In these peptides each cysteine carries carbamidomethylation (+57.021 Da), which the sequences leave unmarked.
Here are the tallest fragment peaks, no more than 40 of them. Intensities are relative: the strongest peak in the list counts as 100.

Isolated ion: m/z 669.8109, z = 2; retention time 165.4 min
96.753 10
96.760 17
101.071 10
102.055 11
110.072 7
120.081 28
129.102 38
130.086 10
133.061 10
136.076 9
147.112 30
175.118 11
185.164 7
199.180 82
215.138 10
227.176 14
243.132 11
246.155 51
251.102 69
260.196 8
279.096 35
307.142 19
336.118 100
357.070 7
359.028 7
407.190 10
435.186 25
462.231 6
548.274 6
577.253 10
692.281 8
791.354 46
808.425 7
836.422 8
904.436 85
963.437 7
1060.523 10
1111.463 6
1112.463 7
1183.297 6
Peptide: DYGVIVDDTDAR
Estimated probability: 99%
Chemical formula: C56H87N15O23
Explained intensity: 56%
Backbone bonds with an ion: 9 of 11
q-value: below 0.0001
Measured neutral mass: 1337.607 Da
Residues whose order the peaks leave open: D1-Y2, T9-D10
Peak labels: 175.118 -> y1+ +R; 246.155 -> y2+ +A; 462.231 -> y4+ +TD; 577.253 -> y5+ +D; 692.281 -> y6+ +D; 791.354 -> y7+ +V; 904.436 -> y8+ +I; 1060.523 -> y10+ +GV; 279.096 -> b2+ +DY; 336.118 -> b3+ +G; 435.186 -> b4+ +V; 548.274 -> b5+ +I; 251.102 -> a2+; 407.190 -> a4+; 136.076 -> imm. Y

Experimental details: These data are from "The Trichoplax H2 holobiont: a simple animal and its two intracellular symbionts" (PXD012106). Sample species: Trichoplax sp. H2. Proteolysis was carried out with trypsin. Fragmentation was carried out by HCD, with Q Exactive as the instrument.